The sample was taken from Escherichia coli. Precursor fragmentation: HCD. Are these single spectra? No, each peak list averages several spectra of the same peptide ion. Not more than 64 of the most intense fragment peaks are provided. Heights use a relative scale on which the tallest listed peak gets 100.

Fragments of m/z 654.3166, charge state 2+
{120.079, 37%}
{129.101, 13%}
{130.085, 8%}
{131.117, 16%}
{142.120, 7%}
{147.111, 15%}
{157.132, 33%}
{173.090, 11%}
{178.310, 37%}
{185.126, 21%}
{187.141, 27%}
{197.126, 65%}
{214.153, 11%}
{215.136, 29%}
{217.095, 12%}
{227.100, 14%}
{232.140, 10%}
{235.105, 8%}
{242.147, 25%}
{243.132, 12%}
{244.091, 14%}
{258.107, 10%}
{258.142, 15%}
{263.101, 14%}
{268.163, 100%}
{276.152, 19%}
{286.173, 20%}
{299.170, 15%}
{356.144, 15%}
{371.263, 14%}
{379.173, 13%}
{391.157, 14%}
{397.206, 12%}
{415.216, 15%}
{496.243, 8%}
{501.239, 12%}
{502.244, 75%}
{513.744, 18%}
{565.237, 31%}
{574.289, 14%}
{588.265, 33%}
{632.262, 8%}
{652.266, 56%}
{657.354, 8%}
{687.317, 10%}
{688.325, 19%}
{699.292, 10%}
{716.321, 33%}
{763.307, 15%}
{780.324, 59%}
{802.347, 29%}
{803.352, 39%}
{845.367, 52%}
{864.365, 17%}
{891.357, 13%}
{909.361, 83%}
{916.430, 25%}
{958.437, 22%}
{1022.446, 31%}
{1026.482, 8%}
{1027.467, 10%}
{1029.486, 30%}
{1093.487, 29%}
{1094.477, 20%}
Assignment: LTALEQSGEM[+15.9949]GR 99%
Elemental formula: C52H90N16O21S; Intensity explained: 52%; Bond coverage: 8 of 11; Species: Escherichia coli; Residues the ladder does not order: L1-T2, G8-E9, G11-R12
Peak assignments: 232.140 y2, 379.173 y3, 565.237 y5, 652.266 y6, 780.324 y7, 909.361 y8, 1022.446 y9, 1093.487 y10, 215.136 b2, 286.173 b3, 501.239 y5-CH4SO, 588.265 y6-CH4SO, 716.321 y7-CH4SO, 763.307 y7-NH3, 845.367 y8-CH4SO, 891.357 y8-H2O, 958.437 y9-CH4SO, 1029.486 y10-CH4SO, 197.126 b2-H2O, 268.163 b3-H2O, 187.141 a2, 415.216 TALE internal, 1094.477 y10 M+1